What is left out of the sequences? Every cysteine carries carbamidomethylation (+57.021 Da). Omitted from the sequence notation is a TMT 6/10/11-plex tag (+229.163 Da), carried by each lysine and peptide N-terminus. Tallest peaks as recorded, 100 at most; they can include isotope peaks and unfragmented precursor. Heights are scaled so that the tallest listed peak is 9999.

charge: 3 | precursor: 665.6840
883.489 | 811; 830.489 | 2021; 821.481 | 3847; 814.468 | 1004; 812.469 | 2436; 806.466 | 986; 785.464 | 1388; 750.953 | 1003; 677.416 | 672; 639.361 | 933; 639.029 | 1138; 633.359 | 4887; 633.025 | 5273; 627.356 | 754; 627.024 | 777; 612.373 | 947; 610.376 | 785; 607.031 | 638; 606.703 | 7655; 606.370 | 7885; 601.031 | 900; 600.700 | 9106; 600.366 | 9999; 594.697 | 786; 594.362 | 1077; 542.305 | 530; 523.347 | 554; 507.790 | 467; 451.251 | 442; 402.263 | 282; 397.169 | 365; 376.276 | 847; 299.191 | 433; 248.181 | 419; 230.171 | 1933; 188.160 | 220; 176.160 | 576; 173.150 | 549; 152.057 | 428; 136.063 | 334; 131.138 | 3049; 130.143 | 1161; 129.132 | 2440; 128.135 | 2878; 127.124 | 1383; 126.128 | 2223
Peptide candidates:
1) S[+79.9663]FKLS[+79.9663]GFSFK [99%]
PTMs: phosphorylation on S1 and phosphorylation on S5
Molecular formula: C80[13C]12H144N15[15N]3O26P2
Calculated monoisotopic mass: 1994.0288 Da
Share of listed intensity explained: 37%
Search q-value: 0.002
Organism: Homo sapiens
Assigned peaks: y1 376.276 | y2 523.347 | y3 610.376 | y5 814.468 | b1 397.169 | b3²⁺ 451.251 | b4²⁺ 507.790 | y8-H3PO4²⁺ 677.416 | y9-H3PO4²⁺ 750.953 | b3-H2O 883.489 | b3-H3PO4²⁺ 402.263 | b5-H3PO4²⁺ 542.305 | precursor-H3PO4³⁺ 633.025 | intact tag 230.171 | reporter ion 126.128 | reporter ion 127.124 | reporter ion 128.135 | reporter ion 129.132 | reporter ion 130.143 | reporter ion 131.138 | precursor-H3PO4³⁺ isotope 633.359

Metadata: Sample from Homo sapiens. Experimental condition: strain: NCI-H1155; material: cells; health: lung cancer cell line; dose: 1 µM; time: 3 h; extract: IMAC phosphopeptide enrichment; tmt channels: DMSO vehicle, foretinib, cabozantinib (duplicates each). Cleaved with trypsin. Instrument for these spectra: Q Exactive.